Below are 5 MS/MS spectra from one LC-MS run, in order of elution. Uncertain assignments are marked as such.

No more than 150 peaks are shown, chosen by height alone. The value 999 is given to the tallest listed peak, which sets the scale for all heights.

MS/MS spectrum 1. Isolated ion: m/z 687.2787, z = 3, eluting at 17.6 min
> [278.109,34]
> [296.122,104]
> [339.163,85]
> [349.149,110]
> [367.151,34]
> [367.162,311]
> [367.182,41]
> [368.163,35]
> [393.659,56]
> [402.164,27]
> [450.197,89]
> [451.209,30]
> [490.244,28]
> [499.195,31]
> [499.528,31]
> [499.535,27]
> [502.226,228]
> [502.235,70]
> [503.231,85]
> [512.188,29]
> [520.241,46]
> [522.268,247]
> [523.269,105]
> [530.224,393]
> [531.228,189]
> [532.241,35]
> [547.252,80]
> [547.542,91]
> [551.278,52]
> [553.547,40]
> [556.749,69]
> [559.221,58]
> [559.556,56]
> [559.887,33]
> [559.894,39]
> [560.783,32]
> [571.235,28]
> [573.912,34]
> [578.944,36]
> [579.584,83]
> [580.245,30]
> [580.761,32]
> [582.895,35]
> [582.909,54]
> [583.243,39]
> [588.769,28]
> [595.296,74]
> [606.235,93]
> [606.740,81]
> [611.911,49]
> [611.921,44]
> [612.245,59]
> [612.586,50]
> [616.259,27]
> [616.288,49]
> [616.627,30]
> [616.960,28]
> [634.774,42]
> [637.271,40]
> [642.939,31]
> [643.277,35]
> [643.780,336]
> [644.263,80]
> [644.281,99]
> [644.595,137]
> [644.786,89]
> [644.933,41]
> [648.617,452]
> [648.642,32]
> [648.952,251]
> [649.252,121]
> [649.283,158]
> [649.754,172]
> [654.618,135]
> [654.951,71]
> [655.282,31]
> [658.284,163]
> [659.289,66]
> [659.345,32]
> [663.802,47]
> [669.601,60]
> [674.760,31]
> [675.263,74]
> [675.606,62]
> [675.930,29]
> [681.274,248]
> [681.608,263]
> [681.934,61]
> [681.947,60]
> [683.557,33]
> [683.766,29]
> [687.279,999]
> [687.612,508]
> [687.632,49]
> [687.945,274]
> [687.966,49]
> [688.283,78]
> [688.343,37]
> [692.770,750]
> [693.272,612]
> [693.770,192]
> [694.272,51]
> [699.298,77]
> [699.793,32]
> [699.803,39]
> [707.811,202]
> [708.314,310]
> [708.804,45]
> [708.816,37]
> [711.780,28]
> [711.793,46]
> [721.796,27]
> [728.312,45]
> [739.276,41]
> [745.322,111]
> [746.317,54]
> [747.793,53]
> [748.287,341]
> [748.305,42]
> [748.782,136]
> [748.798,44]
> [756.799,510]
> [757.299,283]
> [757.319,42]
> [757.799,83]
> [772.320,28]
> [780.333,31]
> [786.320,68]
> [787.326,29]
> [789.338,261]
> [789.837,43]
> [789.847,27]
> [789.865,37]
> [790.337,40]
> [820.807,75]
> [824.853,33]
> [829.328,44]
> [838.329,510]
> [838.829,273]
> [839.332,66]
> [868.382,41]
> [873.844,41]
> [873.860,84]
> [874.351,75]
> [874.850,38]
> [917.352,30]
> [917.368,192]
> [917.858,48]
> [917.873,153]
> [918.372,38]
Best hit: EPSAYQSSTRS(+79.97)PS(+79.97)PYSR, 85% or EPSAYQSST(+79.97)RSPS(+79.97)PYSR, 10%
Elemental formula: C80H124N24O36P2
Order not shown by the fragments: S8-S11, P12-S13, P14-R17
Labelled peaks for the leading candidate:
296.122  b3-H2O
367.162  b4-H2O
368.163  b4-H2O isotope
393.659  y6++
450.197  internal SAYQ
512.188  internal STRS(+79.97)
522.268  y4
523.269  y4 isotope
530.224  b5-H2O
531.228  b5-H2O isotope
547.252  internal PSAYQ
556.749  y9-H3PO4++
588.769  b11-H3PO4++
611.911  y15+++
612.245  y15+++ isotope
643.780  y11-H3PO4++
644.263  y16+++
644.281  y11-H3PO4++ isotope
644.595  y16+++ isotope
644.786  y11-H3PO4++ 2nd isotope
644.933  y16+++ 2nd isotope
649.252  y10++
649.754  y10++ isotope
654.618  parent-H3PO4+++
654.951  parent-H3PO4+++ isotope
655.282  parent-H3PO4+++ 2nd isotope
658.284  b6-H2O
659.289  b6-H2O isotope
681.274  parent-H2O+++
681.608  parent-H2O+++ isotope
681.947  parent-H2O+++ 2nd isotope
683.766  y11-H2O++
687.279  parent+++
687.612  parent+++ isotope
687.945  parent+++ 2nd isotope
688.283  parent+++ 3rd isotope
692.770  y11++
693.272  y11++ isotope
693.770  y11++ 2nd isotope
694.272  y11++ 3rd isotope
707.811  y12-H3PO4++
708.314  y12-H3PO4++ isotope
708.816  y12-H3PO4++ 2nd isotope
745.322  b7-H2O
747.793  y12-H2O++
748.287  y12-NH3++
748.782  y12-NH3++ isotope
756.799  y12++
757.299  y12++ isotope
757.799  y12++ 2nd isotope
786.320  y6
787.326  y6 isotope
789.338  y13-H3PO4++
789.837  y13-H3PO4++ isotope
790.337  y13-H3PO4++ 2nd isotope
824.853  y14-H3PO4++
829.328  y13-H2O++
838.329  y13++
838.829  y13++ isotope
839.332  y13++ 2nd isotope
868.382  y15-H3PO4++
873.844  y14++
874.351  y14++ isotope
874.850  y14++ 2nd isotope
917.368  y15++
917.873  y15++ isotope
918.372  y15++ 2nd isotope

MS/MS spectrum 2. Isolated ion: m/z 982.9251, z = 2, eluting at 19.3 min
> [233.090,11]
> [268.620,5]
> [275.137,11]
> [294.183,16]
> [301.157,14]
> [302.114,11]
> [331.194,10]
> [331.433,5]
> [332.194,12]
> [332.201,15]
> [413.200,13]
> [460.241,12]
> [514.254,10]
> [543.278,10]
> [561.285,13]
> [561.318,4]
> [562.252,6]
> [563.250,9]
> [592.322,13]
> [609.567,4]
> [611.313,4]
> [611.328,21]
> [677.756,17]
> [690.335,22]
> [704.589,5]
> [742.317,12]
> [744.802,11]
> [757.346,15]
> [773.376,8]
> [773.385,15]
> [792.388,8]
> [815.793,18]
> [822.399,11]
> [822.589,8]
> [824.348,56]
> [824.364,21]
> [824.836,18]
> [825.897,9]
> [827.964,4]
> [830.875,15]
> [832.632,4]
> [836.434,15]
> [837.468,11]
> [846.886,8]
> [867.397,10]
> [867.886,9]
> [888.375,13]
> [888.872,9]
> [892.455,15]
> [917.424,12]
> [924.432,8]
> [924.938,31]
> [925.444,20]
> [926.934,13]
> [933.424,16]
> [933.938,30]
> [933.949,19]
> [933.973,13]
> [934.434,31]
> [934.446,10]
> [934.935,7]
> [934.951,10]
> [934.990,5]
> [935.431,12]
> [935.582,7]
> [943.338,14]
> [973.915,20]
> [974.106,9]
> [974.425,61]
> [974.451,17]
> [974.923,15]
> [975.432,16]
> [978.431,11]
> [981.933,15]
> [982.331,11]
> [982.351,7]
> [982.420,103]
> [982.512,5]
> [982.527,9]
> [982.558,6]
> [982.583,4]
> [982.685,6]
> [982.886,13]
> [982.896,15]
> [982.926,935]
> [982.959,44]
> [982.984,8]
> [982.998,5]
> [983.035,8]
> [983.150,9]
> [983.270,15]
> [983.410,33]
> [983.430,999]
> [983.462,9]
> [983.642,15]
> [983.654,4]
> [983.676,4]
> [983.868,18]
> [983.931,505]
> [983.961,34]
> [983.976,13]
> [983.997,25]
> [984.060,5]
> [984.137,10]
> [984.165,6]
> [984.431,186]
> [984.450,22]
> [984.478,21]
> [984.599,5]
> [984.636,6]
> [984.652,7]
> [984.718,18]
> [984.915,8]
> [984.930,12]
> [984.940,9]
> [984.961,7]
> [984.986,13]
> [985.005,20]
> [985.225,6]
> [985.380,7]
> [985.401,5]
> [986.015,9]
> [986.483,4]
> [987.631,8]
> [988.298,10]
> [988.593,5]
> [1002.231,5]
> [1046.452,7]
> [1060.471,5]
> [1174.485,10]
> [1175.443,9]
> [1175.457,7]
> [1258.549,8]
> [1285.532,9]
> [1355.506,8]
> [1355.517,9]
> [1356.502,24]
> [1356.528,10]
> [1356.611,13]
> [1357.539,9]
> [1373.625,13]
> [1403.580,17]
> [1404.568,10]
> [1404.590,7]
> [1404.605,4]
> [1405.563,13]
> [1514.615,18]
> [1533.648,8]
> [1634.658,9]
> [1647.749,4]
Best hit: MTSLETKTS(+79.97)DTETEPSK, 40% or MTSLETKTSDT(+79.97)ETEPSK, 20% or MTSLETKT(+79.97)SDTETEPSK, 15% or MTSLET(+79.97)KTSDTETEPSK, 5%
Labelled peaks for the leading candidate:
302.114  b3-H2O
331.194  y3
460.241  y4
543.278  y5-H2O
561.285  y5
562.252  b5
690.335  y6
744.802  b13-NH3++
773.376  y7-H2O
773.385  b7-H2O
892.455  b8
917.424  y16++
933.938  parent-H3PO4++
934.434  parent-H3PO4++ isotope
934.935  parent-H3PO4++ 2nd isotope
935.431  parent-H3PO4++ 3rd isotope
973.915  parent-H2O++
974.425  parent-NH3++
974.923  parent-NH3++ isotope
975.432  parent-NH3++ 2nd isotope
982.926  parent++
1174.485  b10
1285.532  y11-NH3
1403.580  y12
1404.590  y12 isotope
1514.615  y13-H2O
1634.658  b14

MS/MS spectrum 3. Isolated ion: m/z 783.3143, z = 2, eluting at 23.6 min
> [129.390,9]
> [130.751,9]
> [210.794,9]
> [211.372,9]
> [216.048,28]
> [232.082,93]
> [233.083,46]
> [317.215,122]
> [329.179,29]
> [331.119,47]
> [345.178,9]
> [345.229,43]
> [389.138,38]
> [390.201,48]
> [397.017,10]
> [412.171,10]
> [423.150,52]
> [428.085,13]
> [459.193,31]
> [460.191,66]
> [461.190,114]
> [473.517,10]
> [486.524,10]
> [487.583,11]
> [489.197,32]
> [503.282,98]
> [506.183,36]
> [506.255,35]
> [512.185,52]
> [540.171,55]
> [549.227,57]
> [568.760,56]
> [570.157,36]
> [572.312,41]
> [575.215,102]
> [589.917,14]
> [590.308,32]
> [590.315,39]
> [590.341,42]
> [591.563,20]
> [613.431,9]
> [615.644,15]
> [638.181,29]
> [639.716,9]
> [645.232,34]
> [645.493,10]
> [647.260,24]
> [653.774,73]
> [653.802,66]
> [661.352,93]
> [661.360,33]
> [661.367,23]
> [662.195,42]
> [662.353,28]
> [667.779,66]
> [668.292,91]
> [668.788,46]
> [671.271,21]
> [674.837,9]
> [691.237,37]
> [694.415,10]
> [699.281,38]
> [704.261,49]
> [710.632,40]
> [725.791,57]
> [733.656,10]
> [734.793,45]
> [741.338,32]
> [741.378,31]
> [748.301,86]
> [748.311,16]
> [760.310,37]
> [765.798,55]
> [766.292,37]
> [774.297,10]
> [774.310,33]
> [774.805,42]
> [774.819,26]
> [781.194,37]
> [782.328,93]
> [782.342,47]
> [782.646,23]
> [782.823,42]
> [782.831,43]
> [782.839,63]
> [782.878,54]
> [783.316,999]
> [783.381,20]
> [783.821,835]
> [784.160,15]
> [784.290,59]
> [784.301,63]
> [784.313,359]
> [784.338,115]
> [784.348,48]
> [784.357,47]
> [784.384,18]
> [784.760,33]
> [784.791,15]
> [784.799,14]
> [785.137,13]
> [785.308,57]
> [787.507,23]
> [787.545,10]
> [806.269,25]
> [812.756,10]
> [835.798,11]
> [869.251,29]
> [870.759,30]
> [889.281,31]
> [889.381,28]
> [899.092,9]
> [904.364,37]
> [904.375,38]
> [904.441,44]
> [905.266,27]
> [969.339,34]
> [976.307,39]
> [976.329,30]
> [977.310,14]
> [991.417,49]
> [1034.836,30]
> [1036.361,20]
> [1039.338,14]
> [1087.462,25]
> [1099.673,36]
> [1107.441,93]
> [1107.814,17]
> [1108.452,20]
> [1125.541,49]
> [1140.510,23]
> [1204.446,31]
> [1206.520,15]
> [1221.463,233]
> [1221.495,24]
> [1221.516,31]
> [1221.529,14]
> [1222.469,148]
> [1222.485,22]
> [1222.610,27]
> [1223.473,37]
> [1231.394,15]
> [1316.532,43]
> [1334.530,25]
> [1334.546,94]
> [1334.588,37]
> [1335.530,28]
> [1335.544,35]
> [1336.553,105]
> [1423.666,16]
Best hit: AC(+57.02)LDDSY(+79.97)ASGEGLK, 99%
Elemental formula: C61H97N16O28PS
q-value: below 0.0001
Order not shown by the fragments: A1-C2, G10-E11, G12-K14
Labelled peaks:
317.215  y3
460.191  b4
503.282  y5
572.312  y6-H2O
575.215  b5
590.315  y6
661.352  y7
667.779  y12++
774.310  parent-H2O++
774.805  parent-NH3++
774.819  parent-H2O++ isotope
783.316  parent++
783.821  parent++ isotope
904.375  y8
905.266  b7
976.307  b8
977.310  b8 isotope
991.417  y9
1204.446  y11-NH3
1221.463  y11
1231.394  b11-H2O
1316.532  y12-H2O
1334.546  y12
1335.544  y12 isotope

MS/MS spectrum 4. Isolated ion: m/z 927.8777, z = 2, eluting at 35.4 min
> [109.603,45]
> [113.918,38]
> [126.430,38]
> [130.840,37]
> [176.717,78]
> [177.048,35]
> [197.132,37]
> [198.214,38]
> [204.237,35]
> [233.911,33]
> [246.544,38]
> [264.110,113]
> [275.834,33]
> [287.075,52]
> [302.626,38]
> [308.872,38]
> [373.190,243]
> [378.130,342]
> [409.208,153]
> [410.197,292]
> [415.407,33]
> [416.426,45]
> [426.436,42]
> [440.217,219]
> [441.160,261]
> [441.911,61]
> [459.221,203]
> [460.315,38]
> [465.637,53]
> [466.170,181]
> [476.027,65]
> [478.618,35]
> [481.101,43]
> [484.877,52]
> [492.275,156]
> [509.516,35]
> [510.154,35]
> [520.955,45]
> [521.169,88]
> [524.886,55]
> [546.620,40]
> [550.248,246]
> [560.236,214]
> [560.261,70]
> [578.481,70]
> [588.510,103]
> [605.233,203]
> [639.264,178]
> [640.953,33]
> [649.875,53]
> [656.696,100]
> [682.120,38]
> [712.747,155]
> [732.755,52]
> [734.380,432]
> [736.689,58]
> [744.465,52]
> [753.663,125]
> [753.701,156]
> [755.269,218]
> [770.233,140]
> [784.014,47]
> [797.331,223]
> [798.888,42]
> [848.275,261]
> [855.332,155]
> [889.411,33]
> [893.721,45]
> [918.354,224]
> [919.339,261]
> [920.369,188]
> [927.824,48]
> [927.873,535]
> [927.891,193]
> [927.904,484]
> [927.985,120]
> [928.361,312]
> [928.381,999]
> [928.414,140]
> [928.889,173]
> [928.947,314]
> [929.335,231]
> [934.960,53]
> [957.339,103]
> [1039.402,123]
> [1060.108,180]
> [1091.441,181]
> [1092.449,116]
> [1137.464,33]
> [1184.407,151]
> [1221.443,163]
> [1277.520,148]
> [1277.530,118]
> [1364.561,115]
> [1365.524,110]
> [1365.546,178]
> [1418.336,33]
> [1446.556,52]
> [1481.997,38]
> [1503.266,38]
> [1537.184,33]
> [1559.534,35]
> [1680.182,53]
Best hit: FDDLSGEY(+79.97)NPEVFDK, 90%
Elemental formula: C80H112N17O32P
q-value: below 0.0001
Order not shown by the fragments: F1-D3, G6-E7, Y8-N9, P10-V12, F13-K15
Labelled peaks:
378.130  b3
409.208  y3
560.236  b5-H2O
639.264  y10++
734.380  y6
927.891  parent++
1091.441  y8
1092.449  y8 isotope
1277.520  y10
1364.561  y11
1446.556  b12

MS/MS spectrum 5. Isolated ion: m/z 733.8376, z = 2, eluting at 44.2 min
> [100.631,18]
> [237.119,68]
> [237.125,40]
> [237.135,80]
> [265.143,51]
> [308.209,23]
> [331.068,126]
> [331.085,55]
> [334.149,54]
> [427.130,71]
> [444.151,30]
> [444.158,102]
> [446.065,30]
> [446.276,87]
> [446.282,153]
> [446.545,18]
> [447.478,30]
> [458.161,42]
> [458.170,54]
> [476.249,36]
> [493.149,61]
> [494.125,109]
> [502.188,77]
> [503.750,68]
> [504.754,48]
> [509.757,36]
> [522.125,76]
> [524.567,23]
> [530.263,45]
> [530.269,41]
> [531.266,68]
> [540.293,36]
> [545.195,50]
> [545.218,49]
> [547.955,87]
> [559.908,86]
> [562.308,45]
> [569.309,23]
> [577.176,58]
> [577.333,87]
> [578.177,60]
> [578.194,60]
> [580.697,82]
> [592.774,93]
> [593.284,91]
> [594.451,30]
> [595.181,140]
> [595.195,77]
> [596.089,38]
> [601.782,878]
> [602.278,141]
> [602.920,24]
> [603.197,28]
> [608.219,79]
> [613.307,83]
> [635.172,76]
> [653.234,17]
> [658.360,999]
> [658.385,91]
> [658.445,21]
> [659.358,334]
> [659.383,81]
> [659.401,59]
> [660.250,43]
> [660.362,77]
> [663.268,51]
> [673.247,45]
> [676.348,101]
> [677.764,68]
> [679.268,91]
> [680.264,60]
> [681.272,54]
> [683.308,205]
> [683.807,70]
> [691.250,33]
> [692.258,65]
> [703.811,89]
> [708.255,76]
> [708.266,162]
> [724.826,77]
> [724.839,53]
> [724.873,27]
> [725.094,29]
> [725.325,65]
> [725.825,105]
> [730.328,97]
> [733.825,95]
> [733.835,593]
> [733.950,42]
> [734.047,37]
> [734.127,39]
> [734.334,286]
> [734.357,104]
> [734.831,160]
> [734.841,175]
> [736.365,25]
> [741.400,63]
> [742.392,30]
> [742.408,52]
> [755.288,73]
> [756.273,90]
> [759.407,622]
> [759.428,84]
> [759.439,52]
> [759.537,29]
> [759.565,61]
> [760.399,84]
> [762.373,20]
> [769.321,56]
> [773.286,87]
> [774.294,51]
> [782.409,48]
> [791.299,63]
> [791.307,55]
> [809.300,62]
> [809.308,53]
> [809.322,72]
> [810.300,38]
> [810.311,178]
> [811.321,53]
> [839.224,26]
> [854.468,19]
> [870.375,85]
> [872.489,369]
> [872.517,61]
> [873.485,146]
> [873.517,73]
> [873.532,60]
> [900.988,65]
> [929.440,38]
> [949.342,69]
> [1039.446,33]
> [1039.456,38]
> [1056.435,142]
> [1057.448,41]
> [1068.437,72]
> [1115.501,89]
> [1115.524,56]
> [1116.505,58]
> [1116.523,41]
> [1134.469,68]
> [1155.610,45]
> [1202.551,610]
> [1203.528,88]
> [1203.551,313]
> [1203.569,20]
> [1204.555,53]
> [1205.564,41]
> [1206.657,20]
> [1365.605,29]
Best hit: TYSY(+79.97)LTPDLWK, 99%
Elemental formula: C67H96N13O22P
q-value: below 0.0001
Order not shown by the fragments: P7-D8, W10-K11
Labelled peaks:
237.125  a2
331.068  internal SY(+79.97)
444.151  internal SY(+79.97)L
446.276  y3
458.170  internal Y(+79.97)LT
577.176  b4-H2O
592.774  y9-H2O++
595.181  b4
601.782  y9++
602.278  y9++ isotope
658.360  y5
659.358  y5 isotope
683.308  y10++
683.807  y10++ isotope
708.266  b5
724.826  parent-H2O++
733.835  parent++
741.400  y6-H2O
742.392  y6-NH3
742.408  y6-H2O isotope
759.407  y6
791.299  b6-H2O
809.308  b6
854.468  y7-H2O
872.489  y7
873.485  y7 isotope
1115.524  y8
1116.523  y8 isotope
1134.469  b9
1202.551  y9
1203.551  y9 isotope
1204.555  y9 2nd isotope
1205.564  y9 3rd isotope
1365.605  y10

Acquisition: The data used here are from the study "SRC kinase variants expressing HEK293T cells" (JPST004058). The sample was taken from Homo sapiens. Recorded for this sample: strain: HEK293T; material: cell lysate; extract: TiO2 phosphopeptide enrichment. Proteins were proteolysed with trypsin.